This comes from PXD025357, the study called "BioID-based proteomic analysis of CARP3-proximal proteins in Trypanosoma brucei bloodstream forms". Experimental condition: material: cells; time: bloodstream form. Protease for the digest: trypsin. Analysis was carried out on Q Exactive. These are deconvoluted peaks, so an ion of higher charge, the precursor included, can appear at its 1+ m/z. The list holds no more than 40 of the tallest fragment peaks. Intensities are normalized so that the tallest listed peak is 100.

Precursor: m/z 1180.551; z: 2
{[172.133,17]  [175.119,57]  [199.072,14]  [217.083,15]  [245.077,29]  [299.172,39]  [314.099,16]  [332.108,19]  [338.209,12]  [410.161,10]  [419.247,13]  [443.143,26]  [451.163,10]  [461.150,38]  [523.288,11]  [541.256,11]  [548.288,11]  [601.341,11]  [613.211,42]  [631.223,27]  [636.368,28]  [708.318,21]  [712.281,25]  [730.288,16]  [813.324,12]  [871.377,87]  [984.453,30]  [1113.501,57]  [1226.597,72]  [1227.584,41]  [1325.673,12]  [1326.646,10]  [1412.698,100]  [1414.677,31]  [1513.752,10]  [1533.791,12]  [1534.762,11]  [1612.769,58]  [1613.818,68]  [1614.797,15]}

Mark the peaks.
y1+ 175.119; y3+ 419.247; y4+ 548.288; y5+ 708.318; y6+ 871.377; y7+ 984.453; y8+ 1113.501; y9+ 1226.597; y10+ 1325.673; y11+ 1412.698; b2+ 217.083; b3+ 332.108; b4+ 461.150; b2-H2O+ 199.072; b3-H2O+ 314.099; b4-H2O+ 443.143; b6-H2O+ 631.223; b7-H2O+ 730.288; int(DE) 245.077

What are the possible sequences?
DTDESTVTVSVLEIYC[Carbamidomethyl]EMIR, 99%